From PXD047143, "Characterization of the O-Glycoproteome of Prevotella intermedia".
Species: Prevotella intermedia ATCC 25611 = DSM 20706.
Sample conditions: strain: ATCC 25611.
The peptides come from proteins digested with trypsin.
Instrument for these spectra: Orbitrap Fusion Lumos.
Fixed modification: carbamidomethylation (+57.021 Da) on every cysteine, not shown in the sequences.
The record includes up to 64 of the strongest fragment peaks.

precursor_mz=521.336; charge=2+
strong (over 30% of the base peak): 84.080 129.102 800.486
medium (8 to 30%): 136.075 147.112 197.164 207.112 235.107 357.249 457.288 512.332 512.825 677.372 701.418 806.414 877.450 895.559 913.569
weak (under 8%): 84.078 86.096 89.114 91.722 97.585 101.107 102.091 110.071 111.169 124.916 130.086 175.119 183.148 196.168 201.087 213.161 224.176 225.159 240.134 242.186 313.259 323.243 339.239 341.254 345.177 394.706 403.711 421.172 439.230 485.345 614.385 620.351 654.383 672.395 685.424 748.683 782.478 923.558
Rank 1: KIVSEKPLK
Posterior probability: 0.99
Molecular formula: C48H88N12O13; Backbone bonds with an ion: 8 of 8; Precursor neutral mass: 1040.657 Da; Specificity: one end was not made by the enzyme
Explained peaks:
84.080 Imm-K-NH3
86.096 Imm-L/I
101.107 a1
129.102 y1-H2O
130.086 y1-NH3
147.112 y1
213.161 internal IV
224.176 b2-H2O
225.159 b2-NH3
242.186 b2
313.259 a3
323.243 b3-H2O
339.239 y3-H2O
341.254 b3
345.177 internal SEK
357.249 y3
457.288 y8^2
485.345 y4
512.332 parent-H2O^2
512.825 parent-NH3^2
614.385 y5
685.424 b6
701.418 y6
782.478 b7
800.486 y7
895.559 b8
913.569 y8